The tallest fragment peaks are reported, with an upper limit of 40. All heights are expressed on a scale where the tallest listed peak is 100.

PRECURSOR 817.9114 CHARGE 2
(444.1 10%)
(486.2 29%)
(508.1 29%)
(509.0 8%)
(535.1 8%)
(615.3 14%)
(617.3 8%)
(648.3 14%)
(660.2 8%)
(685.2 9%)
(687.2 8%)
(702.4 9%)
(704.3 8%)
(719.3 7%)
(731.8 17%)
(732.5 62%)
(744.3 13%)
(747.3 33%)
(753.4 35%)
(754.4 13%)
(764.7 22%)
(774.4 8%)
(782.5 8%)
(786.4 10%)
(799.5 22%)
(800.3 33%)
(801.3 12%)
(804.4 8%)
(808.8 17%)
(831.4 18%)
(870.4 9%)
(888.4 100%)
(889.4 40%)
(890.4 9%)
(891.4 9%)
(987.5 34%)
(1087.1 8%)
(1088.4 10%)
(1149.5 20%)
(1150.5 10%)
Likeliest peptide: LYEELVGSEEPLEK
Confidence in the match: 99%
Modified residues: none; Formula: C73H115N15O27; Calculated monoisotopic mass: 1633.8087 Da; Error: -0.3 ppm; Intensity explained: 51%; Cleavages seen: 7 of 13; Taxon: Thermaerobacillus caldiproteolyticus; Observed mass: 1633.808 Da
Assigned peaks: {"y4": 486.2, "y5": 615.3, "y6": 744.3, "y7": 831.4, "y8": 888.4, "y9": 987.5, "b4": 535.1, "b5": 648.3, "b6": 747.3, "b7": 804.4, "b10": 1149.5, "y8-18": 870.4, "b7-18": 786.4, "a6": 719.3, "p-18(2+)": 808.8, "y8 13C": 889.4, "b10 13C": 1150.5}

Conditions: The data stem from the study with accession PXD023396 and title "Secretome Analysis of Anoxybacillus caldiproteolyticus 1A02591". The material is from Thermaerobacillus caldiproteolyticus. Recorded for this sample: strain: 1A02591; material: culture supernatant (secretome); medium: casein medium (0.3% casein, 0.2% yeast extract, artificial seawater, pH 7.5); time: 12 h growth at 55°C; extract: TCA/acetone precipitated proteins, trypsin digest; genome: JAEILW000000000. Proteolysis: trypsin. Fragment spectra were generated by CID and measured on LTQ Orbitrap Elite. Expect fragment mass errors of up to 0.5 m/z.